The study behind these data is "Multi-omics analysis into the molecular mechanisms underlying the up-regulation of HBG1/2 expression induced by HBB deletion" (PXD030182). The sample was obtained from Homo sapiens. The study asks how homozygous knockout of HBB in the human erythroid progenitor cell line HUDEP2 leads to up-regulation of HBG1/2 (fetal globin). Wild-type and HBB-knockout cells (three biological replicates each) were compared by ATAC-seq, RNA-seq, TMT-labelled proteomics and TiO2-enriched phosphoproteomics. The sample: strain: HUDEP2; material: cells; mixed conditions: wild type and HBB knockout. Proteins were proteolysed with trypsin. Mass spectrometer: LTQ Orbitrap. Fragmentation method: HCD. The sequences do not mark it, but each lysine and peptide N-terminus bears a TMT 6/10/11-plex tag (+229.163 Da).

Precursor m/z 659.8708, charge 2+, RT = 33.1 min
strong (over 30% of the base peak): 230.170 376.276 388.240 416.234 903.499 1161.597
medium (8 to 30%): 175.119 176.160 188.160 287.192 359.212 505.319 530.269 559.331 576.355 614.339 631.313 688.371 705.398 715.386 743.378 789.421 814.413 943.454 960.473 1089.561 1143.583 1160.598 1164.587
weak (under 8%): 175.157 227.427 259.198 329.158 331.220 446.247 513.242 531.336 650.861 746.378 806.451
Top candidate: GEPTEAEK
Match confidence: 0.90
Close rivals: none close
Mods: only the fixed ones
Elemental formula: C51[13C]8H97N11[15N]2O20
Share of listed intensity explained: 66%
Observed mass: 1317.727 Da
Order taken from the database: none
Assigned peaks: cleaved tag (230.17), a1 (259.20), b1 (287.19), y1 (376.28), a2 (388.24), b2 (416.23), y2 (505.32), y3-NH3 (559.33), y3 (576.36), b4 (614.34), p-H2O^2+ (650.86), y4-NH3 (688.37), y4 (705.40), a5 (715.39), b5 (743.38), y5-NH3 (789.42), y5 (806.45), b6 (814.41), y6 (903.50), b7 (943.45)